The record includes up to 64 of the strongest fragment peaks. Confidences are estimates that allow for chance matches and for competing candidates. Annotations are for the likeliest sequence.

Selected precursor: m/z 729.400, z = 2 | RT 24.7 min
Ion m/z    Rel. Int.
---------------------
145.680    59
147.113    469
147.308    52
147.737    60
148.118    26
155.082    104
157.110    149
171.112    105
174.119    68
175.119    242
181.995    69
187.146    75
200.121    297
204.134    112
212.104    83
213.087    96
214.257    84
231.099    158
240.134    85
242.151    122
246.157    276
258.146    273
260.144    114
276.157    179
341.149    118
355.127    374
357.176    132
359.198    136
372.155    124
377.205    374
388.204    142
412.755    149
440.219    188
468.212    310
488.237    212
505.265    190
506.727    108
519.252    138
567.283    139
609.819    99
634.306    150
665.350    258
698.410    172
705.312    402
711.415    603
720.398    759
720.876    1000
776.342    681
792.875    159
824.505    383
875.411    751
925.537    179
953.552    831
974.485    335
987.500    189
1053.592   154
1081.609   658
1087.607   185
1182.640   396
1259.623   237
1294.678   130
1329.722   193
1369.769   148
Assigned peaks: 953.552 = b9, 720.398 = p-H2O²⁺, 1081.609 = b10, 711.415 = b7, 147.113 = y1, 1182.640 = b11, 824.505 = b8, 377.205 = y3, 258.146 = y2-H2O, 488.237 = y4-NH3, 505.265 = y4, 276.157 = y2, 231.099 = internal-TE, 634.306 = y5, 412.755 = b8²⁺, 359.198 = y3-H2O, 1294.678 = b12-NH3, 171.112 = internal-VA, 213.087 = internal-TE-H2O, 148.118 = y1+i
Top hit: RPVASTVLEQTEK (confident)
Calculated monoisotopic mass: 1456.7886 Da
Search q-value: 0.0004
Neutral mass: 1456.785 Da
Order not shown by the fragments: R1-V7

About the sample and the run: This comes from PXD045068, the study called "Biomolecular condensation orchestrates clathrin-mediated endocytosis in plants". Sample organism: Arabidopsis thaliana. Sample conditions: strain: PSB-D; material: cell suspension culture. For digestion, trypsin was used. The instrument in this experiment was Q Exactive.